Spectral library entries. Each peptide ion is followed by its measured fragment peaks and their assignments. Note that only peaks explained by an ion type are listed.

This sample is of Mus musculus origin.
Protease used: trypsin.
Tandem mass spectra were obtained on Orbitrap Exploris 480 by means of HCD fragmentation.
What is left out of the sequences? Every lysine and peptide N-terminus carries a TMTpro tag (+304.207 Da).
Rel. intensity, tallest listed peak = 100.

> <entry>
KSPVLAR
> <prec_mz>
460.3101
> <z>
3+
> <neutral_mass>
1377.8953
#mass	rel. int.	label
175.120	100	y1+
510.843	50	b4++
412.781	31	b2++
555.366	27	y5+
567.386	22	b5++
642.399	17	y6+
158.094	15	y1-NH3+
342.216	11	y3-NH3+
624.390	10	y6-H2O+
Estimated confidence: firm, 99%

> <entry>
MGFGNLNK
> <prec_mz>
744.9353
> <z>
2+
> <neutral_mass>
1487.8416
#mass	rel. int.	label
305.217	100	tag ion
436.259	87	b1+
811.416	70	b5+
565.368	68	y2+
451.324	66	y1+
1053.610	47	y7+
493.281	44	b2+
1038.546	38	b7+
408.263	33	a1+
640.350	33	b3+
849.519	33	y5+
678.453	32	y3+
924.501	31	b6+
612.355	28	a3+
792.497	27	y4+
697.373	21	b4+
896.505	18	a6+
736.422	16	precursor-NH3++
783.420	16	a5+
996.588	14	y6+
Estimated confidence: firm, 99%

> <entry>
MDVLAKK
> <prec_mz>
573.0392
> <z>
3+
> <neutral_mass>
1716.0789
#mass	rel. int.	label
551.287	100	b2+
451.324	87	y1+
305.217	67	tag ion
763.441	54	b4+
650.355	50	b3+
834.479	49	b5+
436.258	35	b1+
584.415	23	y5++ iso1
583.915	21	y5++
Estimated confidence: firm, 99%